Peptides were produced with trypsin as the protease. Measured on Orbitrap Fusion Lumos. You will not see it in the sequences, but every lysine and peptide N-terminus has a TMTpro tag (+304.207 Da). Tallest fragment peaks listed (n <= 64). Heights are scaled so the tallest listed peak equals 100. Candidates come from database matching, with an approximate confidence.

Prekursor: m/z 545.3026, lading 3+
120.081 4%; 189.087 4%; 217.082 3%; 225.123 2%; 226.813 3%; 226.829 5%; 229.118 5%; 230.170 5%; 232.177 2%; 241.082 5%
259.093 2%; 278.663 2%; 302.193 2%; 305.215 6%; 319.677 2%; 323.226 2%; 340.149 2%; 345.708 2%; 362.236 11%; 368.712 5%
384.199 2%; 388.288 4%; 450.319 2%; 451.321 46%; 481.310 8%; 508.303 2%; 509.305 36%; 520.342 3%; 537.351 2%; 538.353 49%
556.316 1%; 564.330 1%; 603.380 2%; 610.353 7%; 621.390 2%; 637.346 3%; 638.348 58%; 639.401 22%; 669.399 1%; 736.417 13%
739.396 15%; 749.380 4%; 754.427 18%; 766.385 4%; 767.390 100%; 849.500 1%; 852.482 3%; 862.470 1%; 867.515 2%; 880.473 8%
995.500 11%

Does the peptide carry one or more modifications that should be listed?
No reportable modification.

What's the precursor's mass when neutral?
1632.886 Da, from (m/z − 1.00728) × 3.

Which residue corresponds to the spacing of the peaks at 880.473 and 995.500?
The residue matching the gap of 115.027 is aspartate (D), residue mass 115.027.

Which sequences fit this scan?
GFEELDTSK
Estimated confidence: confident
Other possibilities: none

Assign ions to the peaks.
451.321 -> y1, 538.353 -> y2, 639.401 -> y3, 754.427 -> y4, 867.515 -> y5, 362.236 -> b1, 509.305 -> b2, 638.348 -> b3, 767.390 -> b4, 880.473 -> b5, 995.500 -> b6, 520.342 -> y2-18, 621.390 -> y3-18, 736.417 -> y4-18, 368.712 -> y4-18^2, 849.500 -> y5-18, 749.380 -> b4-18, 862.470 -> b5-18, 481.310 -> a2, 610.353 -> a3, 739.396 -> a4, 852.482 -> a5, 189.087 -> internal TS, 217.082 -> internal DT, 229.118 -> internal LD, 241.082 -> internal EE-18, 259.093 -> internal EE, 120.081 -> immonium F, 305.215 -> cleaved tag